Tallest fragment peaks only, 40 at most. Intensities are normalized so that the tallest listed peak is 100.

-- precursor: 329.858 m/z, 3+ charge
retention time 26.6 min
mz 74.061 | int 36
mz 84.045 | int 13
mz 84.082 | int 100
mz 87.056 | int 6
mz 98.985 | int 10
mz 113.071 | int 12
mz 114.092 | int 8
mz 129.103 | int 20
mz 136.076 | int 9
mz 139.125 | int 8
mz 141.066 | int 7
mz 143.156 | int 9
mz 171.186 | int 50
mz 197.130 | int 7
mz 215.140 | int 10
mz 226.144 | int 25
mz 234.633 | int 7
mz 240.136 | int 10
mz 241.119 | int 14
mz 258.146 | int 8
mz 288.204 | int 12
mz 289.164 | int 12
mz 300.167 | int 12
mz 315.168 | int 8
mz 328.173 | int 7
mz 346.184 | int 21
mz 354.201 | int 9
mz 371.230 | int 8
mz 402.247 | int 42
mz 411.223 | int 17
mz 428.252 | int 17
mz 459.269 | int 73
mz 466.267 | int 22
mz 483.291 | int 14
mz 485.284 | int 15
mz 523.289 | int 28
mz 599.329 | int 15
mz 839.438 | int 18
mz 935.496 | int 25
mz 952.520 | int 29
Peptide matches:
1) KELGTGNRI (0.99)
Elemental formula: C41H74N14O14 | Monoisotopic mass: 986.5509 Da | Intensity explained: 55% | Cleavages seen: 6 of 8 | From protein: Prolyl 4-hydroxylase subunit alpha-1 (P4HA1, P13674) | Position in protein: 442-450 | Taxon: Homo sapiens
Marked peaks: {"y2": 288.204, "y3": 402.247, "y4": 459.269, "b2": 258.146, "b3": 371.230, "b4": 428.252, "y1-H2O": 114.092, "y6-H2O": 599.329, "y6-H2O²⁺": 300.167, "b2-H2O": 240.136, "b2-NH3": 241.119, "b3-NH3": 354.201, "b4-NH3": 411.223, "b8-NH3": 839.438, "internal GNR": 328.173, "immonium T": 74.061, "immonium E-H2O": 84.045, "immonium K-NH3": 84.082, "immonium N": 87.056}

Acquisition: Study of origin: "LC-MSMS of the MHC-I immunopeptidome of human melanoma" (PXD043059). This sample is of Homo sapiens origin. Sample details: extract: MHC class I immunoprecipitated peptides. Digestion protocol: none (no protease). MS used: orbitrap.